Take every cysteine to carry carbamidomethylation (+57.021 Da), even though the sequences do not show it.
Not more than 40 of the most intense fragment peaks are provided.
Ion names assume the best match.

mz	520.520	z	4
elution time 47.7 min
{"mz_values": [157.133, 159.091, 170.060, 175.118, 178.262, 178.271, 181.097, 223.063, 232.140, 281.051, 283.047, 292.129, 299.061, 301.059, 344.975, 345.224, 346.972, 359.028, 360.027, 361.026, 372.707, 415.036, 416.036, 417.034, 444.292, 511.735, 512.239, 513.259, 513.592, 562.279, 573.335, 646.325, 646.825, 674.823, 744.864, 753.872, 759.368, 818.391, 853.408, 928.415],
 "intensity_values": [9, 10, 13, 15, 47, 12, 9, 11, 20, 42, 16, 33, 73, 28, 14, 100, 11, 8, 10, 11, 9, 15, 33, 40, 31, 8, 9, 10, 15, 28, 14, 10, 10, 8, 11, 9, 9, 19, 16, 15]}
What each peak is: 175.118 y1 +R, 232.140 y2 +G, 345.224 y3 +I, 444.292 y4 +V, 573.335 y5 +E, 759.368 b6, 562.279 b9^2 +IHN, 646.325 b11^2 +PA, 753.872 b13^2 +TN, 818.391 b14^2 +E, 744.864 b13-H2O^2, 159.091 W immonium, 646.825 b11^2+i
Assignment: SDKWIEIHNPATNEVIGR (prob. 0.90)
Modifications: none | Elemental formula: C91H143N27O29 | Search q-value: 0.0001 | From protein: Methylmalonate-semialdehyde/malonate-semialdehyde dehydrogenase [acylating], mitochondrial (ALDH6A1, A0A8I5R9H7) | Protein positions: 55-72 | Neutral mass: 2078.051 Da | Residues the ladder does not order: S1-E6, I7-N9, P10-A11, T12-N13

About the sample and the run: Experimental condition: organism: Papio (baboon). The enzyme used for digestion was trypsin. MS2 spectra: HCD, acquired on Orbitrap Fusion Lumos.